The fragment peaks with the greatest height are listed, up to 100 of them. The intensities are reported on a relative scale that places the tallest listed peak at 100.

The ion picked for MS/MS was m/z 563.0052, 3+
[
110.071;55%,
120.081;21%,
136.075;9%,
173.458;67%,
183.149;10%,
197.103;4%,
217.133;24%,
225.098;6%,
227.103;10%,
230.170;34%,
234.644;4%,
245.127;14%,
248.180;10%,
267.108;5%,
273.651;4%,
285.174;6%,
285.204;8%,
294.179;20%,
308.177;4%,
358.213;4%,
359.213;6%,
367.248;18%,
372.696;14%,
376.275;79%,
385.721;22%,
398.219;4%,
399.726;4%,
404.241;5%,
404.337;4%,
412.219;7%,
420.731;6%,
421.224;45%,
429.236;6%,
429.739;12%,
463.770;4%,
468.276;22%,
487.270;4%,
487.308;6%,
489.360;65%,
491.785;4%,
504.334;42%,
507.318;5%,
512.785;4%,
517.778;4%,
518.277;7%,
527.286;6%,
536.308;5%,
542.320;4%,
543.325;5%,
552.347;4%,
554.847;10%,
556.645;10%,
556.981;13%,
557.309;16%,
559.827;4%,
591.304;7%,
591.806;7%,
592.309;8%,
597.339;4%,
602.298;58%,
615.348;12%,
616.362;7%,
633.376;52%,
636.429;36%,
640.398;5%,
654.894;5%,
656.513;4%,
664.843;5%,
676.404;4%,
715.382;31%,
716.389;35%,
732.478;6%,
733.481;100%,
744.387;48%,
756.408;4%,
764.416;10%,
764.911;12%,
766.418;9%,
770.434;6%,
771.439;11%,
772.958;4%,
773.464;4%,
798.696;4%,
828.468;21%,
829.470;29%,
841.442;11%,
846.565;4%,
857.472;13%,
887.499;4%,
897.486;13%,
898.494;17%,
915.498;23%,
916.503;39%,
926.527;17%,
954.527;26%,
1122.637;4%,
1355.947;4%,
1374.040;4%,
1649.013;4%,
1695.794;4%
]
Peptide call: (+229.16)-HTFEPLPFLK(+229.16) 0.99
Mods: a TMT 6/10/11-plex tag on the N-terminus and a TMT 6/10/11-plex tag on K10
Monoisotopic mass: 1685.9911 Da
Explained intensity: 44%
Backbone bonds with an ion: 8 of 9
Assigned peaks: imm H at 110.071; imm F at 120.081; tag ion at 230.170; b2++ at 234.644; b3++ at 308.177; int. LPF at 358.213; y4++ at 367.248; b4++ at 372.696; y1 at 376.275; b5-H2O++ at 412.219; b5++ at 421.224; b2 at 468.276; y2 at 489.360; b3-H2O at 597.339; b3 at 615.348; y3 at 636.429; a4 at 716.389; y4 at 733.481; b4 at 744.387; b5 at 841.442; y5 at 846.565; a6 at 926.527; b6 at 954.527
Another precursor seems to contribute: (+229.16)-EQDLLSHEQK(+229.16) [z=3] - b2 at 487.270; y2 at 504.334; b3 at 602.298; y3 at 633.376; b4 at 715.382; y4 at 770.434; b5 at 828.468; y5 at 857.472; b6 at 915.498

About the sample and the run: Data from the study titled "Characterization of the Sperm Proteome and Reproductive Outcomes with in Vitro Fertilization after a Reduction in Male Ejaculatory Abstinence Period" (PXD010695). Sample from Homo sapiens. The sample: material: sperm from semen; clinical group: normal. The peptides result from digestion with trypsin. How were the spectra acquired? On Orbitrap Fusion, using HCD.